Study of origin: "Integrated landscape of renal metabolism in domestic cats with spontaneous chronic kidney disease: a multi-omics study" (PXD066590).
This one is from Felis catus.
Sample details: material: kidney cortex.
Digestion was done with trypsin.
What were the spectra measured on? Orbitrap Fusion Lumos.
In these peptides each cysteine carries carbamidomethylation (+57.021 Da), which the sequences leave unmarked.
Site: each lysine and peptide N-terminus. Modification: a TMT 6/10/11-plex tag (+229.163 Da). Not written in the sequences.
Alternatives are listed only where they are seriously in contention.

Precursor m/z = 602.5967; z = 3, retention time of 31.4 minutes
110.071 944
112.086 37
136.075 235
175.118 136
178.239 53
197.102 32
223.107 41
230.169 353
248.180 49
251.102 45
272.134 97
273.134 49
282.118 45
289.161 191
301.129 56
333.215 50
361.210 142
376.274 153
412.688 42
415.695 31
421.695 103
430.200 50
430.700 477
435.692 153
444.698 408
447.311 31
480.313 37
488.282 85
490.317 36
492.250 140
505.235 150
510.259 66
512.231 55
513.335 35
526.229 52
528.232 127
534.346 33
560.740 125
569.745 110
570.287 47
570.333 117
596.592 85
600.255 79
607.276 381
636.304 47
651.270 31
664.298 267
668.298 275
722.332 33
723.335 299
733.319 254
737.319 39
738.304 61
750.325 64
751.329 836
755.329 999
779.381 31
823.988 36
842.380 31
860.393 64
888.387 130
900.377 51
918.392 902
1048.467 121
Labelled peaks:
ion	m/z
y1 +R	175.12
y2 +N	289.16
y4 +SE	505.24
y5 +Y	668.30
y6 +S	755.33
y7 +Y	918.39
y8++ +H	528.23
y10++ +GS	600.26
b1 +M	361.21
b2 +M	492.25
b3 +N(deam)	607.28
b4 +G	664.30
b5 +S	751.33
b6 +H	888.39
b6++	444.70
b7++ +Y	526.23
b8++ +S	569.75
b9++ +Y	651.27
y2-NH3	272.13
y6-H2O	737.32
y6-NH3	738.30
y7-H2O	900.38
b5-H2O	733.32
b6-H2O++	435.69
b8-H2O++	560.74
a1	333.22
a4	636.30
a5	723.34
a6	860.39
prec-H2O+++	596.59
YS-CO internal	223.11
YS internal	251.10
HY-CO internal	273.13
GSH internal	282.12
HY internal	301.13
immonium H	110.07
immonium R-NH3	112.09
immonium Y	136.08
cleaved tag	230.17
Proposed peptide: MMN(deam)GSHYSYSENR 99%
Elemental formula: C72[13C]4H113N20[15N]O26S2 | Monoisotopic mass: 1804.7712 Da | Mass error: -1.6 ppm | Cleavages seen: 11 of 12 | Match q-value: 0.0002 | From protein: DJ-1/PfpI domain-containing protein (PARK7, A0ABI7ZWL6) | Residues: 113-125 | Observed mass: 1804.768 Da